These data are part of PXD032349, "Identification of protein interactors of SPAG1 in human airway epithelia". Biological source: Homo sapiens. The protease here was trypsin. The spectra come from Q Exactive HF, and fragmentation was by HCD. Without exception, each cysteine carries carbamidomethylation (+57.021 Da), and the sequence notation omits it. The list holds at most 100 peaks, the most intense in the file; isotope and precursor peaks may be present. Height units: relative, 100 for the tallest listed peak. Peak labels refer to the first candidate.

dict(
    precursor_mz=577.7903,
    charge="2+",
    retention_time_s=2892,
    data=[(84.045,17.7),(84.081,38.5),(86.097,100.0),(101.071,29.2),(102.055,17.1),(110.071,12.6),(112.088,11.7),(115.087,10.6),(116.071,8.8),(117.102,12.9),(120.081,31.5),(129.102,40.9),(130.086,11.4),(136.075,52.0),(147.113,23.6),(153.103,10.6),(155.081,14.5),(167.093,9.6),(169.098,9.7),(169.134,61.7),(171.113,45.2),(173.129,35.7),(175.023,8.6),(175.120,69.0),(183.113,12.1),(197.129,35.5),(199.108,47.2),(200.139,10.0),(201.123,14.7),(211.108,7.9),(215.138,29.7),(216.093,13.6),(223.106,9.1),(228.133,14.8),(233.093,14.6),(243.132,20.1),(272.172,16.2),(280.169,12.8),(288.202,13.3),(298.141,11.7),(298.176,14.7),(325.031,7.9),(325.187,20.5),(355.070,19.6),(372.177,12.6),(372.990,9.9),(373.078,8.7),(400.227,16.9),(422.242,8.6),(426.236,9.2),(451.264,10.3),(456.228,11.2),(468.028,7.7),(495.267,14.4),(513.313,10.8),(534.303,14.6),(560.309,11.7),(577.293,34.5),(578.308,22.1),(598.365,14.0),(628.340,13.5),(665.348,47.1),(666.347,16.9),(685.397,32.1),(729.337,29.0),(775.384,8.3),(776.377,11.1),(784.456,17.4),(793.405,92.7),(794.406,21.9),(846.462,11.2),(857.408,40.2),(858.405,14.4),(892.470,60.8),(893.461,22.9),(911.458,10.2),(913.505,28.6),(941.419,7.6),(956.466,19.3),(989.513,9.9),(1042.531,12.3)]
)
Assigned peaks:
m/z 84.05: immonium Q-NH3
m/z 86.10: immonium L/I
m/z 101.07: immonium Q
m/z 112.09: immonium R-NH3
m/z 136.08: immonium Y
m/z 171.11: a2
m/z 175.12: y1
m/z 199.11: b2
m/z 280.17: b3-H2O
m/z 288.20: y2
m/z 298.18: b3
m/z 325.19: internal PVQ
m/z 426.24: b4
m/z 451.26: y3
m/z 456.23: internal PVQM
m/z 534.30: y4-CH4SO
m/z 729.34: y5
m/z 793.41: y6-CH4SO
m/z 794.41: y6-CH4SO isotope
m/z 857.41: y6
m/z 858.41: y6 isotope
m/z 892.47: y7-CH4SO
m/z 956.47: y7
Candidate sequences:
* TPVQMM(ox)YLR (weak, 60%)
* TPVQM(ox)MYLR (very weak, 35%)
These differ only in where the modification sits.
Source protein: Plasminogen activator inhibitor 2 (SERPINB2, P05120)
Protein positions: 230-238
Protein's organism: Homo sapiens
Observed mass: 1153.566 Da